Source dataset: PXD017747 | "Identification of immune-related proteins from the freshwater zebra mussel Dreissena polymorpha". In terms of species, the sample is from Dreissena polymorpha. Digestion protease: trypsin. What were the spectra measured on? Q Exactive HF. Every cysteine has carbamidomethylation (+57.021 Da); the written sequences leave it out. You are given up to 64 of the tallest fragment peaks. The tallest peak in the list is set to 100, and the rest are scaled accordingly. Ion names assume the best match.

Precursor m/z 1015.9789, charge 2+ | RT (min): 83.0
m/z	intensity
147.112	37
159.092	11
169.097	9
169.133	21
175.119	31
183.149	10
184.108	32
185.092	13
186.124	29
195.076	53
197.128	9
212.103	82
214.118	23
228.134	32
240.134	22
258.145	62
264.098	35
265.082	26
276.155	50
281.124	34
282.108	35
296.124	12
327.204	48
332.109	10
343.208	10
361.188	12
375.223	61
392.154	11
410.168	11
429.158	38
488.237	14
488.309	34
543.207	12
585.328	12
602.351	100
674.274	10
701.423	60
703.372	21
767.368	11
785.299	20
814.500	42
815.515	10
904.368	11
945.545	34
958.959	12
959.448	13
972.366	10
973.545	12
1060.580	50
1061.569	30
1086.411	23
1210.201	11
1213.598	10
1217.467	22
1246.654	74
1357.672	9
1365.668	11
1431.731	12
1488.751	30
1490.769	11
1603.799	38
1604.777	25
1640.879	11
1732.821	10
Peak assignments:
  147.112 y1
  159.092 Imm-W
  184.108 a2
  185.092 PS internal
  186.124 VN-CO internal
  195.076 b2-NH3
  212.103 b2
  214.118 VN internal
  228.134 NL internal
  258.145 y2-H2O
  276.155 y2
  281.124 b3-H2O
  282.108 b3-NH3
  327.204 LVN internal
  332.109 SED internal
  375.223 y3
  410.168 b4-H2O
  429.158 PSED internal
  488.309 y4
  543.207 b5
  585.328 y5-NH3
  602.351 y5
  701.423 y6
  785.299 b8
  814.500 y7
  945.545 y8
  958.959 y17²⁺
  1060.580 y9
  1086.411 b10
  1217.467 b11
  1246.654 y10
  1357.672 y11-NH3
  1431.731 y12
  1488.751 y13
  1603.799 y14
  1732.821 y15
Proposed peptides:
1. NPSEDGGQWDMLVNLVEK (99%)
Mods: none; Calculated monoisotopic mass: 2029.9415 Da; Error: +0.9 ppm; Matched intensity: 75%; Bonds covered: 16 of 17; Taxon: Dreissena polymorpha; Measured neutral mass: 2029.943 Da